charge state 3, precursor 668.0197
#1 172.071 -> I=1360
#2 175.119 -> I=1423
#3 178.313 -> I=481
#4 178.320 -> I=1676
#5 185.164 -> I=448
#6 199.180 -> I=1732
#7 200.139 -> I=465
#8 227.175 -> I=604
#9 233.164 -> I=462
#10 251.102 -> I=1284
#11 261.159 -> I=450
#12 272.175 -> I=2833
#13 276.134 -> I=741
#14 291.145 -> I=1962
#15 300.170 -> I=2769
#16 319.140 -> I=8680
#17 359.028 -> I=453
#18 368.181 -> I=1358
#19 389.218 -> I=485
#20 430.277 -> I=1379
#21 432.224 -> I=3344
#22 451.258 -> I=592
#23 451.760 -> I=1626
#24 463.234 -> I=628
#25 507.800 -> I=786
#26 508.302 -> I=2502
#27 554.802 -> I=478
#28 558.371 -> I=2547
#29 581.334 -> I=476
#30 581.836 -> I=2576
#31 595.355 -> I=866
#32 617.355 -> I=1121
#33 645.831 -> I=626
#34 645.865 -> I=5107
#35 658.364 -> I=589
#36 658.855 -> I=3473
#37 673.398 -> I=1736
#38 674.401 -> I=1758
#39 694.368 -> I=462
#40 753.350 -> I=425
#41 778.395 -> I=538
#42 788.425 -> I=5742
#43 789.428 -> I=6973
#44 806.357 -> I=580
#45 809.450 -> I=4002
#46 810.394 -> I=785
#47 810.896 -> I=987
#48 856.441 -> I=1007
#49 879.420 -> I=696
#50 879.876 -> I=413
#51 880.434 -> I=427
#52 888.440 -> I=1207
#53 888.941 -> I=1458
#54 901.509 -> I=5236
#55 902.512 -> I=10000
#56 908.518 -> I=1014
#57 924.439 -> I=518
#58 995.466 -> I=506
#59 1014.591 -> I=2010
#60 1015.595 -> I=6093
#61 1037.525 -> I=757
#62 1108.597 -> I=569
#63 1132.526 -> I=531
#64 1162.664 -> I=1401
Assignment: IIGVAQADKEM[Oxidation]VDVVGWR [0.60] or another sequence or form [0.40]
Fragment annotation: 175.119 is y1, 199.180 is a2, 227.175 is b2, 300.170 is y5-NH3++, 778.395 is y14-CH4SO++, 810.394 is y14++, 810.896 is y14++ 13C, 856.441 is y16-CH4SO++, 879.420 is y16-H2O++, 888.440 is y16++, 888.941 is y16++ 13C, 1108.597 is b11-CH4SO

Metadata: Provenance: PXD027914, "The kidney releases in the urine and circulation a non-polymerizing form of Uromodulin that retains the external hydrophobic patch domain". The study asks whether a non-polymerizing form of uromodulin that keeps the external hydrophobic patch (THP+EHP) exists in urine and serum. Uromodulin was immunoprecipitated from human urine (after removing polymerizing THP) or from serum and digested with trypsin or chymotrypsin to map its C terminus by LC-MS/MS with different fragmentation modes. Recorded for this sample: organism: Homo sapiens; method: Orbitrap Fusion Lumos, trypsin digest, EThcD. Digested with trypsin. Note that fragmentation was by HCD.